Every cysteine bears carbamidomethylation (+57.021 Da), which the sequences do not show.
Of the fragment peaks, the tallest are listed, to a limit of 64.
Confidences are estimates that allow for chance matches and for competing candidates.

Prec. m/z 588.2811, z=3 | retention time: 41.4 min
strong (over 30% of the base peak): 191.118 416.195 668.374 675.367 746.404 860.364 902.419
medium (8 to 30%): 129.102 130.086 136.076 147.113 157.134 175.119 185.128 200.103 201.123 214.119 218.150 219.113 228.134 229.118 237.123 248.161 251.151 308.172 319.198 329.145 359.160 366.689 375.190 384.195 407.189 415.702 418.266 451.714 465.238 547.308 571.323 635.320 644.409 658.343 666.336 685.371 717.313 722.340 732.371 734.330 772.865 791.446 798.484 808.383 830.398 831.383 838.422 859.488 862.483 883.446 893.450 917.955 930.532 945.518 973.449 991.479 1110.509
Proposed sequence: FATYGIHLPDDAEDAK
Reliability: confident
PTMs: none; Theoretical neutral mass: 1761.8210 Da; Precursor error: +0.3 ppm; Share of listed intensity explained: 26%; Bonds covered: 8 of 15; Organism: Cupriavidus necator; Neutral mass: 1761.821 Da
Annotated peaks:
129.102 y1-H2O
130.086 y1-NH3
136.076 imm Y
147.113 y1
191.118 a2
201.123 y2-NH3
218.150 y2
219.113 b2
308.172 internal-GIH
635.320 b6-H2O
722.340 y13^2
772.865 y14^2
808.383 y15^2
860.364 y8
973.449 y9
1110.509 y10
Probably co-isolated: AGLHGFTM(+15.99)ALAQEVATK, 3+, precursor 587.64. Ions: y2 248.161, y3 319.198, y4 418.266, y5 547.308, y6 675.367, y7 746.404, b8 831.383, y8 859.488, b9 902.419, y9 930.532

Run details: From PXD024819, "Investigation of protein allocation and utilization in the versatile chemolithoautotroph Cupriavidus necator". The biological material was derived from Cupriavidus necator H16. The protease used was trypsin. The fragmentation method was HCD, and the measurements were made on Q Exactive HF.